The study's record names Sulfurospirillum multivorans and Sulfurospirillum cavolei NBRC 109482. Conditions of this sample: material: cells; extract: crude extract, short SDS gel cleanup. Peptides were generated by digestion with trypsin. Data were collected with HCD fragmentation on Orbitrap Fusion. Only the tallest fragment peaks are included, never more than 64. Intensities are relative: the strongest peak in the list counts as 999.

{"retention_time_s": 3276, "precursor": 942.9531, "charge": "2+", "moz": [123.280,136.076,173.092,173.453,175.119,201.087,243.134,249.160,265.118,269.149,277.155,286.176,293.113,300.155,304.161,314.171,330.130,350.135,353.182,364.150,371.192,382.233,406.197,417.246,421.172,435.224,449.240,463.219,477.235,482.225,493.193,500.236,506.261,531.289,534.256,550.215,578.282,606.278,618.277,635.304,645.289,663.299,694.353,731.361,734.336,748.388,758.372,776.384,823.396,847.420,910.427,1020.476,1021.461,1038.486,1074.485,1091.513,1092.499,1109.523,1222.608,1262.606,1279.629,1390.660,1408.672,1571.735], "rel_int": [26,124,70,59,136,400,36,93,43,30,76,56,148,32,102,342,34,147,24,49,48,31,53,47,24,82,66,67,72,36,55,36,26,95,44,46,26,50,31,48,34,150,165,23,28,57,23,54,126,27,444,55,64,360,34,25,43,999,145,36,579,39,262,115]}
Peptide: AEIYEGIAQSEYNIER (prob. 99%)
PTMs: none
Calculated monoisotopic mass: 1883.8901 Da
Intensity explained: 90%
Bonds covered: 14 of 15
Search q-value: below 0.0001
Protein match: Protein translocase subunit SecA (secA, A0AA86DZV2)
Residues: 647-662
Species: Sulfurospirillum multivorans
Labelled peaks:
- 1109.523: y9+
- 1279.629: y11+
- 910.427: y7+
- 201.087: b2+
- 1038.486: y8+
- 314.171: b3+
- 1408.672: y12+
- 694.353: y5+
- 663.299: b6+
- 293.113: int(YE)
- 350.135: int(YEG)
- 1222.608: y10+
- 175.119: y1+
- 823.396: y6+
- 136.076: Imm-Y
- 1571.735: y13+
- 304.161: y2+
- 531.289: y4+
- 249.160: int(IY-CO)
- 277.155: int(IY)
- 477.235: b4+
- 173.092: a2+
- 463.219: int(IYEG)
- 449.240: a4+
- 1021.461: y8-NH3+
- 748.388: a7+
- 286.176: a3+
- 1020.476: y8-H2O+
- 776.384: b7+
- 406.197: int(EIY)
- 606.278: b5+
- 635.304: a6+
- 371.192: int(EGIA)
- 417.246: y3+
- 265.118: int(YE-CO)
- 1092.499: y9-NH3+
- 1390.660: y12-H2O+
- 243.134: int(EI)
- 1262.606: y11-NH3+
- 645.289: b6-H2O+
- 300.155: int(EGI)
- 847.420: b8+
- 578.282: a5+
- 1091.513: y9-H2O+
- 758.372: b7-H2O+